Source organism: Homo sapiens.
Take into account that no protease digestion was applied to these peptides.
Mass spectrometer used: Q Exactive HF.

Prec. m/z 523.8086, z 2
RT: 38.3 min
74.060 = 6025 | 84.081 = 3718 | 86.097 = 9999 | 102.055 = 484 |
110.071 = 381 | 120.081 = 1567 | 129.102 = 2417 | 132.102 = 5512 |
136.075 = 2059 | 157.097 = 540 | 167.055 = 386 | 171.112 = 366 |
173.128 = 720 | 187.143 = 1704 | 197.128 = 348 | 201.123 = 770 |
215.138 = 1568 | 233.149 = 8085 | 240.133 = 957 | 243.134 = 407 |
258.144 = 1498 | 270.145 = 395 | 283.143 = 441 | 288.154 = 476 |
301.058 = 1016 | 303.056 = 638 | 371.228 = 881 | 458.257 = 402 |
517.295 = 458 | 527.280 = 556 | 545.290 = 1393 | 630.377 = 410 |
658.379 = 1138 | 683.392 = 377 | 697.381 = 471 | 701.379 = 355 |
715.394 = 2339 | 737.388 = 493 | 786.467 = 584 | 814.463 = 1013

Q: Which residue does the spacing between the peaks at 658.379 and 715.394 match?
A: A gap of 57.015 fits glycine (G), residue mass 57.021.

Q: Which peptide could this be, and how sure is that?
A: KESSIIGVTL
Probability correct: 0.99

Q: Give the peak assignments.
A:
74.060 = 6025 [imm T] | 84.081 = 3718 [imm K-NH3] | 86.097 = 9999 [imm L/I] | 102.055 = 484 [imm E] |
110.071 = 381 [unknown] | 120.081 = 1567 [unknown] | 129.102 = 2417 [int(GV-CO)] | 132.102 = 5512 [y1] |
136.075 = 2059 [unknown] | 157.097 = 540 [int(GV)] | 167.055 = 386 [unknown] | 171.112 = 366 [int(IG)] |
173.128 = 720 [int(SI-CO)] | 187.143 = 1704 [unknown] | 197.128 = 348 [unknown] | 201.123 = 770 [int(SI)] |
215.138 = 1568 [y2-H2O] | 233.149 = 8085 [y2] | 240.133 = 957 [b2-H2O] | 243.134 = 407 [unknown] |
258.144 = 1498 [b2] | 270.145 = 395 [int(SSI-H2O)] | 283.143 = 441 [unknown] | 288.154 = 476 [int(SSI)] |
301.058 = 1016 [unknown] | 303.056 = 638 [unknown] | 371.228 = 881 [y4-H2O] | 458.257 = 402 [b9^2] |
517.295 = 458 [a5] | 527.280 = 556 [b5-H2O] | 545.290 = 1393 [b5] | 630.377 = 410 [a6] |
658.379 = 1138 [b6] | 683.392 = 377 [unknown] | 697.381 = 471 [b7-H2O] | 701.379 = 355 [unknown] |
715.394 = 2339 [b7] | 737.388 = 493 [unknown] | 786.467 = 584 [a8] | 814.463 = 1013 [b8]